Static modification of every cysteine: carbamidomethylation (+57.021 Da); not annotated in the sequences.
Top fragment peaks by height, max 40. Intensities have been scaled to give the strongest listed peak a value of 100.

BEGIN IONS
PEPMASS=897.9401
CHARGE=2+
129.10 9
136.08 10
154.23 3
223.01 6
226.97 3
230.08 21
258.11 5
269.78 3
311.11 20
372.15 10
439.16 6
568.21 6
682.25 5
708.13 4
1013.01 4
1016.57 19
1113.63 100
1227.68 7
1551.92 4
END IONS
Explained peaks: y9 1016.57; y10 +P 1113.63; y11 +N 1227.68; b2 +YM[Oxidation] 311.11; b3 +Q 439.16; b4 +E 568.21; b5 +N 682.25; y1-H2O 129.10; QE internal 258.11; QEN internal 372.15; imm Y 136.08
Best match: YM[Oxidation]QENPPPTAYLNLK
Assignment confidence: 90%
Next best: none found
Formula: C81H123N19O25S | Monoisotopic mass: 1793.8658 Da | Backbone bonds with an ion: 5 of 14 | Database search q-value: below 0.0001 | Protein: Uncharacterized aminotransferase OR putativesoluble hydrogenase, small subunit (NVIE_011960, A0A060HFQ8)

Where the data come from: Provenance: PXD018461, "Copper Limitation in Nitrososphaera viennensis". Species sampled: Nitrososphaera viennensis EN76. The digestion used trypsin. Instrument | Q Exactive Plus. Note that fragments of known charge are reported as if singly charged.